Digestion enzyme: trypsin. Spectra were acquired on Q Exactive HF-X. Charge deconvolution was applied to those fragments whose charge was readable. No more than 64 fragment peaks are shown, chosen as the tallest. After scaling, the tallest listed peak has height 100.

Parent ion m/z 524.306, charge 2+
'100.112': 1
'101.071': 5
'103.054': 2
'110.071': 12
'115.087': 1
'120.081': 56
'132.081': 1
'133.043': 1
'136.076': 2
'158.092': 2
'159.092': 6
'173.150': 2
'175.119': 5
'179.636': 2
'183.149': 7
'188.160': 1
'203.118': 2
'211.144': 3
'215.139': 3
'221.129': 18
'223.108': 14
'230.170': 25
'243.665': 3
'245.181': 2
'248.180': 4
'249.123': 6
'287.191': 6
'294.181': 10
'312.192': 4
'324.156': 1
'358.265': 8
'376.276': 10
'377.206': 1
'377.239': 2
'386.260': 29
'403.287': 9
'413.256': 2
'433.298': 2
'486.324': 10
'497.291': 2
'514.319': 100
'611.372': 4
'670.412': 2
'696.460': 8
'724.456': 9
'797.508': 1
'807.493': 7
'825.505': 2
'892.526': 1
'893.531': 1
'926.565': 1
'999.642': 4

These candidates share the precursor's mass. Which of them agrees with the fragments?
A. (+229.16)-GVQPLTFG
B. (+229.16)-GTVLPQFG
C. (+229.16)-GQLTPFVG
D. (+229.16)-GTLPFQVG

A, (+229.16)-GVQPLTFG. Matched b and y ions: 8 for A, 3 for B, 1 for C and 1 for D.

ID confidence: strong
Peaks accounted for: 514.319 b_3, 120.081 F immonium, 386.260 b_2, 230.170 intact tag, 221.129 internal TF-CO, 223.108 y_2, 486.324 a_3, 294.181 internal PLT-H2O, 724.456 b_5, 358.265 a_2, 696.460 a_5, 183.149 internal PL-CO, 807.493 b_6-H2O, 249.123 internal TF, 287.191 b_1, 101.071 Q immonium, 312.192 internal PLT, 611.372 b_4, 215.139 internal LT, 211.144 internal PL, 497.291 b_3-NH3, 825.505 b_6, 324.156 y_3, 797.508 a_6